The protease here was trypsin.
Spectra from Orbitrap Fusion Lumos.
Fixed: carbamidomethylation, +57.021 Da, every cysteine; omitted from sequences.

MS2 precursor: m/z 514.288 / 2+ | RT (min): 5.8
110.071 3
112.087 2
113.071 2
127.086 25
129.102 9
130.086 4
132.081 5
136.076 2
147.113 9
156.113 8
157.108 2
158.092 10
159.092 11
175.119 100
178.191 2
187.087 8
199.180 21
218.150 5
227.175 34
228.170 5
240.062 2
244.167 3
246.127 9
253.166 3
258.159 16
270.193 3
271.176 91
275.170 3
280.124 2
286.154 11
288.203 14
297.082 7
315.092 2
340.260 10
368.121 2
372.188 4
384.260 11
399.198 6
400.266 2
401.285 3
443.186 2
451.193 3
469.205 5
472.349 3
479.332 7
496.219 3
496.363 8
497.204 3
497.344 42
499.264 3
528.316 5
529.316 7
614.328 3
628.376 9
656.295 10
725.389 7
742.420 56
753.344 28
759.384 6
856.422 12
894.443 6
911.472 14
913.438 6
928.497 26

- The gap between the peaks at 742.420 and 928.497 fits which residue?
  Measured gap 186.077 versus residue mass 186.079: a match to tryptophan (W).

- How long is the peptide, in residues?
  8 residues in total.

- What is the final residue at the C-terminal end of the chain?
  It is lysine (K).

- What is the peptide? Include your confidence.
  1. VWNDLRPK	0.98

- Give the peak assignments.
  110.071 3 none
112.087 2 R-NH3 immonium
113.071 2 none
127.086 25 none
129.102 9 y1-H2O
130.086 4 y1-NH3
132.081 5 none
136.076 2 none
147.113 9 y1
156.113 8 none
157.108 2 none
158.092 10 none
159.092 11 W immonium
175.119 100 none
178.191 2 none
187.087 8 none
199.180 21 none
218.150 5 none
227.175 34 none
228.170 5 none
240.062 2 none
244.167 3 y2
246.127 9 none
253.166 3 none
258.159 16 a2
270.193 3 none
271.176 91 none
275.170 3 none
280.124 2 none
286.154 11 b2
288.203 14 none
297.082 7 none
315.092 2 none
340.260 10 none
368.121 2 none
372.188 4 none
384.260 11 none
399.198 6 none
400.266 2 y3
401.285 3 none
443.186 2 none
451.193 3 none
469.205 5 none
472.349 3 none
479.332 7 none
496.219 3 none
496.363 8 none
497.204 3 none
497.344 42 none
499.264 3 int NDLR
528.316 5 none
529.316 7 none
614.328 3 none
628.376 9 y5
656.295 10 none
725.389 7 y6-NH3
742.420 56 y6
753.344 28 none
759.384 6 none
856.422 12 none
894.443 6 none
911.472 14 y7-NH3
913.438 6 none
928.497 26 y7

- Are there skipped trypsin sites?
  It has none.

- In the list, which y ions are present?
  y1, y2, y3, y5, y6 and y7.